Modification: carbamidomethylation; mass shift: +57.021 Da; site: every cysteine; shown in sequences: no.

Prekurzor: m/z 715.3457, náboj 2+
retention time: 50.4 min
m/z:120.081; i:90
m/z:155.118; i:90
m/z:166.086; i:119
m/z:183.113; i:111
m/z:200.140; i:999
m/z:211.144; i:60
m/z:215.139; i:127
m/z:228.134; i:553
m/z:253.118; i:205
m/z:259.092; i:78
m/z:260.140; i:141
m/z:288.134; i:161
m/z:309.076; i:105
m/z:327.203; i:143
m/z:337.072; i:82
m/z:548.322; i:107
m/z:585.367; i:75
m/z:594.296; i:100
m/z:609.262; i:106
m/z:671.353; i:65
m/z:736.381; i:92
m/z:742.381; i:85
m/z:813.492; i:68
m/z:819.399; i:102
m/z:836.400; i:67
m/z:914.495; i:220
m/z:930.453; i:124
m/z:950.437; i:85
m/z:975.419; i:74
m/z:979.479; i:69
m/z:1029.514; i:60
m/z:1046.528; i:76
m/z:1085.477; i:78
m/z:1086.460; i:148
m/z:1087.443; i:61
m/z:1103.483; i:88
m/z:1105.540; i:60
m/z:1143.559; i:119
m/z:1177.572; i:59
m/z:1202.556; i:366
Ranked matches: {"NIVQEDHPIMSF": 0.99}
Calculated monoisotopic mass: 1428.6708 Da; Error: +4.3 ppm; Protein: WD repeat-containing protein 26 (WDR26, Q9H7D7); Species: Homo sapiens; Measured neutral mass: 1428.677 Da; Order not fixed by the main ion series: N1-I2, E5-H7, P8-I9
Labelled peaks: 120.081 imm. F, 166.086 y1, 200.140 a2, 211.144 internal-PI, 228.134 b2, 253.118 y2, 327.203 b3, 594.296 y5, 975.419 y8, 1046.528 b9, 1085.477 y9-H2O, 1086.460 y9-NH3, 1103.483 y9, 1177.572 b10, 1202.556 y10

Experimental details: Sample organism: Homo sapiens. Fragmentation method: HCD.